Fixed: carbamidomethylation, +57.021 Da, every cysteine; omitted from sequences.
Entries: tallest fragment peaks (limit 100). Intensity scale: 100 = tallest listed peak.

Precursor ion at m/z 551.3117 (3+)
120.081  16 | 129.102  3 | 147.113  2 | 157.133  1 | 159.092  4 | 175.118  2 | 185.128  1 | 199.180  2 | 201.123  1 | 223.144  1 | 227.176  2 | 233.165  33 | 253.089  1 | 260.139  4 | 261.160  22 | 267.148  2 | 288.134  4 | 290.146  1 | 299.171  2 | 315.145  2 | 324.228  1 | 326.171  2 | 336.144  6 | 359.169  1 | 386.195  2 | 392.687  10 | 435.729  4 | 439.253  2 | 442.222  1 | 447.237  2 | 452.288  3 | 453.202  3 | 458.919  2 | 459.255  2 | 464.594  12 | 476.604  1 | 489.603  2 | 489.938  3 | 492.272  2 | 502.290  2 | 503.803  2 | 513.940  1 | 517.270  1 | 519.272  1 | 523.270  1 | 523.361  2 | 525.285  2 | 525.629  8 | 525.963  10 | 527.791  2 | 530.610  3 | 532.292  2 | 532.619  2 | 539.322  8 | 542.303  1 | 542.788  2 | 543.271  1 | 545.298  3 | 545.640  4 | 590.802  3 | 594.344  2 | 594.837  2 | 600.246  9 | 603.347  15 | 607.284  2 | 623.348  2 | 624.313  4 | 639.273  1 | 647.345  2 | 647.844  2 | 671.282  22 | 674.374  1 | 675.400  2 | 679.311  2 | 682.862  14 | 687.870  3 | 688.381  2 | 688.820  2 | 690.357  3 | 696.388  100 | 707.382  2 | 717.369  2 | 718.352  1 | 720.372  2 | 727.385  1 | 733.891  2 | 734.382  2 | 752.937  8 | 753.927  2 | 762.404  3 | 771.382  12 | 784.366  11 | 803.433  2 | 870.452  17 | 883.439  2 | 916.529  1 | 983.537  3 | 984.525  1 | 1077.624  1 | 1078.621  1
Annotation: y1 +K = 147.113, y6 = 675.400, y9(2+) +AFI = 503.803, y10 +A = 1077.624, y10(2+) = 539.322, y11(2+) +Q = 603.347, y12(2+) +W = 696.388, y12(3+) = 464.594, y13(2+) +L = 752.937, y13(3+) = 502.290, b2 +FL = 261.160, b3 +W = 447.237, b6 +QAA = 717.369, y1-H2O = 129.102, y11-H2O(2+) = 594.344, y11-NH3(2+) = 594.837, b12-H2O(2+) = 687.870, a2 = 233.165, precursor-H2O(3+) = 545.298, precursor-NH3(3+) = 545.640, WQ internal = 315.145, F immonium = 120.081, W immonium = 159.092, y10 isotope = 1078.621
Putative IDs:
1) FLWQAAFIGKETLK: very high
Modified residues: none; Cleavages seen: 8 of 13; Observed mass: 1650.913 Da

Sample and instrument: Recorded for this sample: run type: standard. Fragmentation was carried out by HCD. These are synthetic peptides, not a digest.